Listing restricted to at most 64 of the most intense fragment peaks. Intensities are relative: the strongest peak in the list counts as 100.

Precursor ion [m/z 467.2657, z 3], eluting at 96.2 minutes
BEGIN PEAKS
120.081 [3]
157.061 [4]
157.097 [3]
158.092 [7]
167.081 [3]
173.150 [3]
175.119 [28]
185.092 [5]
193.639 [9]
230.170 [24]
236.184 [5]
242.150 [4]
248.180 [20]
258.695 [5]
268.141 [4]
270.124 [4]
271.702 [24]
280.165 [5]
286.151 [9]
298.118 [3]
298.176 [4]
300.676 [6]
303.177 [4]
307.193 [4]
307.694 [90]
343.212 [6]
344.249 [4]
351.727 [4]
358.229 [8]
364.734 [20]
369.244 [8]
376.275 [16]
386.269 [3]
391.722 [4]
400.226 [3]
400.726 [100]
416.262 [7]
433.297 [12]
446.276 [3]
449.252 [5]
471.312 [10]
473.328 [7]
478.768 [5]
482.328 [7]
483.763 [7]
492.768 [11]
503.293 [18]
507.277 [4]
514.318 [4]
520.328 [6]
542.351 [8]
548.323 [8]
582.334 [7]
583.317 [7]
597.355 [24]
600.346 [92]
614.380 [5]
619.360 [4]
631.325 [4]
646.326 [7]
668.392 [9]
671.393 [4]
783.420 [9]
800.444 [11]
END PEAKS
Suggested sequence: (tmt)-RLDADPSLQR (99%)
Modified residues: a TMT 6/10/11-plex tag on the N-terminus; Molecular formula: C56[13C]4H103N18[15N]O19; Theoretical neutral mass: 1398.7782 Da; Intensity explained: 70%; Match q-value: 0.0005; Protein match: Keratin, type II cytoskeletal 7 (KRT7, P08729); Protein positions: 77-86; Neutral mass: 1398.775 Da; Termini: one end was not made by the enzyme; Stretches of unproven order: L2-D3
Marked peaks:
* 175.119 = y1
* 303.177 = y2
* 416.262 = y3
* 503.293 = y4
* 600.346 = y5
* 300.676 = y5^2+
* 386.269 = b1
* 193.639 = b1^2+
* 614.380 = b3
* 307.694 = b3^2+
* 343.212 = b4^2+
* 800.444 = b5
* 400.726 = b5^2+
* 449.252 = b6^2+
* 492.768 = b7^2+
* 158.092 = y1-NH3
* 286.151 = y2-NH3
* 582.334 = y5-H2O
* 583.317 = y5-NH3
* 482.328 = b2-NH3
* 597.355 = b3-NH3
* 668.392 = b4-NH3
* 783.420 = b5-NH3
* 391.722 = b5-H2O^2+
* 483.763 = b7-H2O^2+
* 157.097 = internal PS-CO
* 167.081 = internal PS-H2O
* 185.092 = internal PS
* 242.150 = internal LQ
* 280.165 = internal PSL-H2O
* 298.176 = internal PSL
* 230.170 = whole tag

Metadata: The sample material stems from Homo sapiens. The sample: material: lung tissue; clinical group: never-smoker lung adenocarcinoma without EGFR or ALK alteration; extract: tryptic peptides, high-pH reversed-phase fraction, global proteome; fraction: 8. Protease: trypsin. Instrument used: Q Exactive. Fragmentation used: HCD.